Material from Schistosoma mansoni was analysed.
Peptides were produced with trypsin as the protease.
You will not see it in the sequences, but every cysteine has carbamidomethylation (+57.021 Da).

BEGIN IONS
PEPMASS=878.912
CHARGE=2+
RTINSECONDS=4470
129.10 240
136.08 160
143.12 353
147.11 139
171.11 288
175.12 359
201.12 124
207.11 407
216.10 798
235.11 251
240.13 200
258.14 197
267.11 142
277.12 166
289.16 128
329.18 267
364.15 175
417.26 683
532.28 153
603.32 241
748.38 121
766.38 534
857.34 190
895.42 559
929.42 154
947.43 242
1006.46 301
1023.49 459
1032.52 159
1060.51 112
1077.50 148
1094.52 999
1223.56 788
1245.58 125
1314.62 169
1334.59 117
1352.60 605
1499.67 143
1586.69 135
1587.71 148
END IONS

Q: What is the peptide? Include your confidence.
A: AVSFEEAQEYADKNR
P(correct): 99%

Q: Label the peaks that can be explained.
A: y9 1094.52, y10 1223.56, y3 417.26, y11 1352.60, y7 895.42, y6 766.38, y8 1023.49, int SF-CO 207.11, y1 175.12, a2 143.12, y8-NH3 1006.46, b2 171.11, int SF 235.11, y5 603.32, b3-H2O 240.13, b3 258.14, int SFE 364.15, int FE 277.12, immonium Y 136.08, y4 532.28, y9-NH3 1077.50, y12 1499.67, y2 289.16, y6-H2O 748.38, y11-H2O 1334.59

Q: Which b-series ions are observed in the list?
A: b2 and b3.

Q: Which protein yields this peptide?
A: Putative rab5 (A0A3Q0KES8), residues 130 to 144 (shared; other genes: 1).